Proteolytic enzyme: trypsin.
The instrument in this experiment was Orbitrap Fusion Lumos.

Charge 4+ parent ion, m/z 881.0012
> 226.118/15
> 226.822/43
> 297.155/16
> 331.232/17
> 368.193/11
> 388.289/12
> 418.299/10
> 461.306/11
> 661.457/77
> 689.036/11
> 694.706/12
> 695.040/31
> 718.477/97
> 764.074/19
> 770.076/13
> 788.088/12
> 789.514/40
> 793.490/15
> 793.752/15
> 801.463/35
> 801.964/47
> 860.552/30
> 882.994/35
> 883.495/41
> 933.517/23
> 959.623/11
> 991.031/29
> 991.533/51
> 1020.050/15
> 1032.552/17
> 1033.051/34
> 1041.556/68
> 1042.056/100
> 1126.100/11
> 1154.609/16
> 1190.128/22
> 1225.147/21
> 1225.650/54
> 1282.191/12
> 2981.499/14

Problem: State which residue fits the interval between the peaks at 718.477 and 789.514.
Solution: The distance between the peaks is 71.037, which fits the residue mass of alanine (A), 71.037.

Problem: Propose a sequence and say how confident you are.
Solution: (+304.21)-LFIDNFDK(+304.21)YTDTPAGAALVAAGPK(+304.21)L
Estimated probability: 99%
Lower-ranked matches: none close

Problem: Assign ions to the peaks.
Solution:
mz,ion
1042.056,b12^2+ iso1
718.477,y4
661.457,y3
1041.556,b12^2+
1225.650,b17^2+ iso1
991.533,b11^2+ iso1
801.964,b8^2+ iso1
883.495,b9^2+ iso1
789.514,y5
882.994,b9^2+
801.463,b8^2+
1033.051,b12-17^2+
860.552,y6
991.031,b11^2+
933.517,b10^2+
1225.147,b17^2+
331.232,y3^2+
1032.552,b12-18^2+
297.155,PAGA internal
226.118,PAG internal
959.623,y7
368.193,PAGAA internal
418.299,b1

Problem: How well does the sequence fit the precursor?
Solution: Error in ppm: -1.2 (calculated m/z 881.0022).

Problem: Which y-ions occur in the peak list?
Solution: y3, y4, y5, y6 and y7.